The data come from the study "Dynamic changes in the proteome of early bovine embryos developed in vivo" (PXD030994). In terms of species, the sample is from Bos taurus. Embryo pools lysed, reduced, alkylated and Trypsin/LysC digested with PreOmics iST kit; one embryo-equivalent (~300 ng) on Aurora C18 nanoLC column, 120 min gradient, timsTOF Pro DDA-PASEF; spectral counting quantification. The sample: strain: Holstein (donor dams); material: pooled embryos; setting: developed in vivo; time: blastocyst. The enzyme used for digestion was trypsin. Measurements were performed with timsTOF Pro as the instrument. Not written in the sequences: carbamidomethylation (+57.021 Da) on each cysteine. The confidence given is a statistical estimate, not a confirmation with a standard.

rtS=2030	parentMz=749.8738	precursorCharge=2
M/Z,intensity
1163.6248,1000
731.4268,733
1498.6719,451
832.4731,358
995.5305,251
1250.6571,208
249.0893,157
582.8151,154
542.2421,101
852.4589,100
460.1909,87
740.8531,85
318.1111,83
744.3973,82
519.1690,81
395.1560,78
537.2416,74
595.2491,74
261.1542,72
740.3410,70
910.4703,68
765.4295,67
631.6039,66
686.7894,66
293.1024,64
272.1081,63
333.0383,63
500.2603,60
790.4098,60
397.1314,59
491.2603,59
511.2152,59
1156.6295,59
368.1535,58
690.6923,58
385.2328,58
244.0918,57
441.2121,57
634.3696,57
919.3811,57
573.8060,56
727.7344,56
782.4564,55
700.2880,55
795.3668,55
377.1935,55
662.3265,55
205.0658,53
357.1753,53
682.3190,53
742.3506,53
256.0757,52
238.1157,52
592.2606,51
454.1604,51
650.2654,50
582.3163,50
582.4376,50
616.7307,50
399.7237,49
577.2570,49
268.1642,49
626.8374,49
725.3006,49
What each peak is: 634.3696 = y6, 731.4268 = y7 +P, 832.4731 = y8 +T, 995.5305 = y9 +Y, 1163.6248 = y11 +PA, 582.3163 = y11^2, 1250.6571 = y12 +S, 249.0893 = b2 +M[Oxidation]T, 573.8060 = y11-NH3^2, 318.1111 = b3-H2O, 357.1753 = TSPA internal
Proposed peptide: M[Oxidation]TSPAYTPLTTTAK [90%]
Mods: oxidation on M1
Chemical formula: C65H107N15O23S
Explained intensity: 44%
Protein: PPFIA binding protein 2 (PPFIBP2, F1N311)
Neutral mass: 1497.733 Da
Order not shown by the fragments: M1-T2, P4-A5, L9-K14